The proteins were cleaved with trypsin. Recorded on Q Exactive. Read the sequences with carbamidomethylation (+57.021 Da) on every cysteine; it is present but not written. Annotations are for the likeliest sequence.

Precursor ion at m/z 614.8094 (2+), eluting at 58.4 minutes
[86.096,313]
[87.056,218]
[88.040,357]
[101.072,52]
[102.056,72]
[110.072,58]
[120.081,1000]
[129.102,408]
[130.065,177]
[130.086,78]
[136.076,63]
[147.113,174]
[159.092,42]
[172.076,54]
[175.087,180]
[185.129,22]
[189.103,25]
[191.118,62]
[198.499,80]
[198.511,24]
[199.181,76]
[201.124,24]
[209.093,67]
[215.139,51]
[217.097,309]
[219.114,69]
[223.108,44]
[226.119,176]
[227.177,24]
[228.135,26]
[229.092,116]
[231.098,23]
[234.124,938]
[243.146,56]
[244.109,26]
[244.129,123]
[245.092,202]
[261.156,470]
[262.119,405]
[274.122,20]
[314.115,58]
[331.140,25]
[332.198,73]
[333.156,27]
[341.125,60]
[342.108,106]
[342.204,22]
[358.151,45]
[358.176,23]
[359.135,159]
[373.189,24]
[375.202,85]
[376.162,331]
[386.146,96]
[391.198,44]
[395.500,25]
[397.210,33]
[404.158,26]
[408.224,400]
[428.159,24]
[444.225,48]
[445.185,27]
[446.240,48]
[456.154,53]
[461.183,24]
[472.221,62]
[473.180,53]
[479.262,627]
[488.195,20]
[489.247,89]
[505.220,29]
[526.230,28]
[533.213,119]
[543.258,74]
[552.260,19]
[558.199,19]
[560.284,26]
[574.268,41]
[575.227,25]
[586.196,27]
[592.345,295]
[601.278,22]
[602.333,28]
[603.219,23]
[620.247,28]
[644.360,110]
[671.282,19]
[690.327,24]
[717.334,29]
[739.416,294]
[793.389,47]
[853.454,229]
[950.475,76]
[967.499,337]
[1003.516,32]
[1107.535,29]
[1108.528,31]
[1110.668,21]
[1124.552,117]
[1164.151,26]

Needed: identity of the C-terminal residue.
Lysine (K).

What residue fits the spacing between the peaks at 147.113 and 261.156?
That is a gap of 114.043, so it matches asparagine (N) (residue mass 114.043).

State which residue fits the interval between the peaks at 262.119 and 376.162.
Gap of 114.043 observed, consistent with residue mass 114.043 for asparagine (N).

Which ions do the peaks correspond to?
147.11	y1 +K
261.16	y2 +N
408.22	y3 +F
479.26	y4 +A
592.35	y5 +L
739.42	y6 +F
853.45	y7 +N
967.50	y8 +N
262.12	b2 +NF
376.16	b3 +N
129.10	y1-H2O
130.09	y1-NH3
243.15	y2-H2O
244.13	y2-NH3
391.20	y3-NH3
950.48	y8-NH3
244.11	b2-H2O
245.09	b2-NH3
358.15	b3-H2O
359.14	b3-NH3
473.18	b4-NH3
620.25	b5-NH3
87.06	a1
234.12	a2
185.13	int LA
191.12	int AF-CO
219.11	int AF
229.09	int NN
332.20	int FLA
333.16	int AFN
375.20	int NFL
446.24	int NFLA
489.25	int NNFL
86.10	imm. L/I
120.08	imm. F

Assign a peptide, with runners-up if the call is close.
NFNNFLAFNK
Confidence in the match: almost certain

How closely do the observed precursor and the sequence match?
Calculation gives m/z 614.8091, hence an error of +0.5 ppm.